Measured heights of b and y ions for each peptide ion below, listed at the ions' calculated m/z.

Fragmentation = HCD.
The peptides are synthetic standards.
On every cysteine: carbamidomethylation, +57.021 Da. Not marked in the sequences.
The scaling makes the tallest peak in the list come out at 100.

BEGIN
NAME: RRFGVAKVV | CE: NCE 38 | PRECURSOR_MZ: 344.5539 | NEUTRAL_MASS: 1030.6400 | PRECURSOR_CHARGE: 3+
#m/z,intensity,Annotation
118.086,56,y1
157.108,20,b2^2+
217.155,8,y2
230.643,4,b3^2+
259.153,38,b4^2+
308.688,30,b5^2+
313.210,4,b2
344.206,25,b6^2+
408.254,100,b7^2+
460.278,4,b3
517.299,11,b4
616.368,27,b5
687.405,25,b6
815.500,7,b7
END

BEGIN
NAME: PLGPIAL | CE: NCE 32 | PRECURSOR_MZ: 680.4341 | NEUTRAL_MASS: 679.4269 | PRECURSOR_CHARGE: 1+
#m/z,intensity,Annotation
132.102,1,y1
203.139,8,y2
211.144,75,b2
268.166,100,b3
316.223,5,y3
365.218,23,b4
413.276,47,y4
470.297,39,y5
478.302,62,b5
549.340,73,b6
583.381,12,y6
END

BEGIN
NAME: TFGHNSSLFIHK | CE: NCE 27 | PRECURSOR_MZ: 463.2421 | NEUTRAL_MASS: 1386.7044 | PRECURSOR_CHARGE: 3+
#m/z,intensity,Annotation
147.113,15,y1
199.132,2,y3^2+
249.123,18,b2
272.666,16,y4^2+
284.172,44,y2
322.643,7,b6^2+
329.208,7,y5^2+
366.159,2,b7^2+
397.256,20,y3
443.204,4,b4
541.791,21,y9^2+
544.324,52,y4
552.777,23,b10^2+
557.247,2,b5
570.301,100,y10^2+
621.307,3,b11^2+
643.836,47,y11^2+
657.408,21,y5
731.311,16,b7
744.440,11,y6
831.472,14,y7
844.395,7,b8
945.515,29,y8
991.463,4,b9
1104.547,4,b10
END

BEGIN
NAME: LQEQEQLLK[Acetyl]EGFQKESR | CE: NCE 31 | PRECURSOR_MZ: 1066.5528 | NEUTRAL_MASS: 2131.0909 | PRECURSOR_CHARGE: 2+
#m/z,intensity,Annotation
242.150,40,b2
262.151,24,y2
371.193,23,b3
391.194,14,y3
499.251,8,b4
519.289,11,y4
628.294,11,b5
756.352,11,b6
794.416,8,y6
851.437,66,y7
869.436,8,b7
881.460,11,y14^2+
945.981,26,y15^2+
980.480,73,y8
1150.585,100,y9
1263.669,91,y10
1376.753,42,y11
1504.812,39,y12
1633.854,28,y13
END

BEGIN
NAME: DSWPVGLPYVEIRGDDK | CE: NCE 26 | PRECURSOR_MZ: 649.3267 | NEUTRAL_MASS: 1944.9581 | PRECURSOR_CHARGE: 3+
#m/z,intensity,Annotation
147.113,3,y1
203.066,2,b2
262.140,6,y2
389.146,4,b3
486.198,2,b4
596.304,17,y10^2+
652.846,2,y11^2+
681.357,19,y12^2+
703.373,2,y6
730.891,8,y13^2+
779.417,100,y14^2+
832.416,2,y7
872.457,3,y15^2+
931.484,2,y8
1094.548,1,y9
1191.600,22,y10
1361.706,2,y12
END

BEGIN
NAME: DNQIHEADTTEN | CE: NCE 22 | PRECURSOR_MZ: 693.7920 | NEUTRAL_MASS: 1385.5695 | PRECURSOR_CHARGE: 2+
#m/z,intensity,Annotation
133.061,100,y1
230.077,8,b2
262.103,57,y2
358.136,13,b3
363.151,37,y3
462.196,3,b8^2+
464.199,17,y4
471.220,9,b4
512.720,17,b9^2+
563.244,22,b10^2+
579.226,13,y5
608.279,8,b5
627.765,65,b11^2+
636.279,2,y11^2+
650.263,2,y6
737.321,11,b6
779.305,2,y7
808.358,30,b7
916.364,11,y8
923.385,41,b8
1024.433,56,b9
1029.448,6,y9
1125.481,58,b10
1157.507,4,y10
1254.523,89,b11
END

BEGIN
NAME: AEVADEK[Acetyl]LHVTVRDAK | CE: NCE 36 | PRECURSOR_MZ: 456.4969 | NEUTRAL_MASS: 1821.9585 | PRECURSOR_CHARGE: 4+
#m/z,intensity,Annotation
147.113,39,y1
201.087,100,b2
218.150,35,y2
300.155,24,b3
333.177,5,y3
463.264,36,y8^2+
486.219,21,b5
489.278,8,y4
519.806,20,y9^2+
604.859,32,y10^2+
618.317,16,b11^2+
669.380,29,y11^2+
689.394,88,y6
726.894,76,y12^2+
762.412,38,y13^2+
788.462,82,y7
925.521,86,y8
1038.605,30,y9
END

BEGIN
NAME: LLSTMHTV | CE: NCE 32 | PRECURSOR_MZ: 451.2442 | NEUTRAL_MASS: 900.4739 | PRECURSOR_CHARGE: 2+
#m/z,intensity,Annotation
110.071,55,imm. H
118.086,7,y1
219.134,7,y2
227.175,39,b2
314.207,2,b3
356.193,61,y3
392.705,2,b7^2+
487.233,15,y4
588.281,14,y5
675.313,100,y6
788.397,23,y7
END

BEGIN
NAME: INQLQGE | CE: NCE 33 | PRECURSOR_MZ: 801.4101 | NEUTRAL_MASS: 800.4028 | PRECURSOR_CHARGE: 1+
#m/z,intensity,Annotation
148.060,4,y1
228.134,23,b2
333.140,10,y3
356.193,100,b3
446.225,4,y4
469.277,16,b4
574.283,2,y5
597.336,4,b5
END